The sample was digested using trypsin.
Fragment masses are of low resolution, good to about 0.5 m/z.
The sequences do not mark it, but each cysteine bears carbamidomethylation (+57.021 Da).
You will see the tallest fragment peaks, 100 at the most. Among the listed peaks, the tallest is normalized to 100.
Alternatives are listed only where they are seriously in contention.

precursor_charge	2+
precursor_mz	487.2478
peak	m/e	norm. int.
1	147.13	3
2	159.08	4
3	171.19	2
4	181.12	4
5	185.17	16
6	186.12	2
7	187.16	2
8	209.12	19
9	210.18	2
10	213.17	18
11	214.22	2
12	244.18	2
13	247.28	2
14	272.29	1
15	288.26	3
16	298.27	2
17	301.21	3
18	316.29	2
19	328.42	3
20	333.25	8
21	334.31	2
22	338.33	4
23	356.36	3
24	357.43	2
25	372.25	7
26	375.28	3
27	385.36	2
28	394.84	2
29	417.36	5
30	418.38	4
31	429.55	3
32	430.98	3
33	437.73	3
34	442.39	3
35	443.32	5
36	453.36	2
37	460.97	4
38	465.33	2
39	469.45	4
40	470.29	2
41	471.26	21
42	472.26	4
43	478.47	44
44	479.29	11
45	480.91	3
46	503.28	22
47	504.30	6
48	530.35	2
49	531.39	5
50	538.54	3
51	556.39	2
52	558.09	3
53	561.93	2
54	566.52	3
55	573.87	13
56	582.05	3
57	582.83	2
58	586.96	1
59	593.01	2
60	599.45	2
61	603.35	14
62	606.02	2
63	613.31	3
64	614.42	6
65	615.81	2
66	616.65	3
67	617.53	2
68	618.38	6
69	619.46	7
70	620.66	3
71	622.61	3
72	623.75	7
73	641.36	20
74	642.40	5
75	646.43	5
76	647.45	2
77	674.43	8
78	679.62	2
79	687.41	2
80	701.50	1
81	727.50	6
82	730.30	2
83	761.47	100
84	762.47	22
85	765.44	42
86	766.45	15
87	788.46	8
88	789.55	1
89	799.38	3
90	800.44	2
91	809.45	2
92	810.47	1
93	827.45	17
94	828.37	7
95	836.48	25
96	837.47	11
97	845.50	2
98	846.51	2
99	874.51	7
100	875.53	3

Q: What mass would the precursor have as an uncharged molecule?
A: Using (m/z − 1.00728) × 2, the mass is 972.481 Da.

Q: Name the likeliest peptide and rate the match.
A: HAFDGLWK
Certainty: 0.99

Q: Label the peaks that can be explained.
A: 147.13 [y(1)]; 159.08 [imm W]; 181.12 [a(2)]; 209.12 [b(2)]; 333.25 [y(2)]; 356.36 [b(3)]; 471.26 [b(4)]; 472.26 [b(4)+i]; 478.47 [precursor-H2O(2+)]; 503.28 [y(4)]; 504.30 [y(4)+i]; 613.31 [a(6)]; 618.38 [y(5)]; 641.36 [b(6)]; 642.40 [b(6)+i]; 765.44 [y(6)]; 766.45 [y(6)+i]; 809.45 [b(7)-H2O]; 827.45 [b(7)]; 828.37 [b(7)+i]; 836.48 [y(7)]; 837.47 [y(7)+i]

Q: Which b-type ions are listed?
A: b2, b3, b4, b6 and b7.

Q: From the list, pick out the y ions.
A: y1, y2, y4, y5, y6 and y7.

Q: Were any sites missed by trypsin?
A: Missed cleavages: none.

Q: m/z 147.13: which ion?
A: You are looking at y(1) at m/z 147.13, which corresponds to the last residue (K), charge 1+.